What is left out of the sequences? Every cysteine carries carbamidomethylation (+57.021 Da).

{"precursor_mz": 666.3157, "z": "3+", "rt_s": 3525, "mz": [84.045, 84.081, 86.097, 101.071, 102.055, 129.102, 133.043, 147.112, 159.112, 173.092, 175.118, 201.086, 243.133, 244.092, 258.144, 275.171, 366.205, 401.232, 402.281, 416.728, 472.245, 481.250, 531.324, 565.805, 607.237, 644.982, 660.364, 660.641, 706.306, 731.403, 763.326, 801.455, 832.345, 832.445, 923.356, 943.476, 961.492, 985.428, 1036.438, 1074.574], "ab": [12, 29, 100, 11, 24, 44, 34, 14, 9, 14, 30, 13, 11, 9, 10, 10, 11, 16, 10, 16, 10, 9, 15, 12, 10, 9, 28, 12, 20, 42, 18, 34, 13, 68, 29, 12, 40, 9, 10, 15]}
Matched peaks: 175.12 is y1 +R | 402.28 is y3 +VK | 531.32 is y4 +E | 660.36 is y5 +E | 731.40 is y6 +A | 366.21 is y6++ | 832.45 is y7 +T | 416.73 is y7++ | 961.49 is y8 +E | 481.25 is y8++ | 1074.57 is y9 +L | 607.24 is b5 | 706.31 is b6 +V | 763.33 is b7 +G | 923.36 is b8 +C | 1036.44 is b9 +L | 943.48 is y8-H2O | 472.25 is y8-H2O++ | 644.98 is parent-CH4SO+++ | 660.64 is parent-NH3+++ | 173.09 is int. TA | 201.09 is int. AE | 243.13 is int. LE | 84.05 is immonium E-H2O | 84.08 is immonium K-NH3 | 86.10 is immonium L/I | 102.06 is immonium E | 133.04 is immonium C(cam)
Candidate: KM(ox)EDSVGCLETAEEVKR
Estimated confidence: 99%
Not ruled out: none close
Calculated monoisotopic mass: 1995.9241 Da | Error: +0.6 ppm | Matched intensity: 77% | Backbone bonds with an ion: 11 of 16 | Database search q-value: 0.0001 | Taxon: Homo sapiens | Order taken from the database: K1-S5, V15-K16

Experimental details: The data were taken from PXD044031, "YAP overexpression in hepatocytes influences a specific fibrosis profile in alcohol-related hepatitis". The specimen is from Homo sapiens. Experimental condition: material: liver tissue; extract: insoluble fraction (RIPA pellet re-extraction). Digestion was done with trypsin. Instrument used: Q Exactive Plus. Fragmentation used: HCD.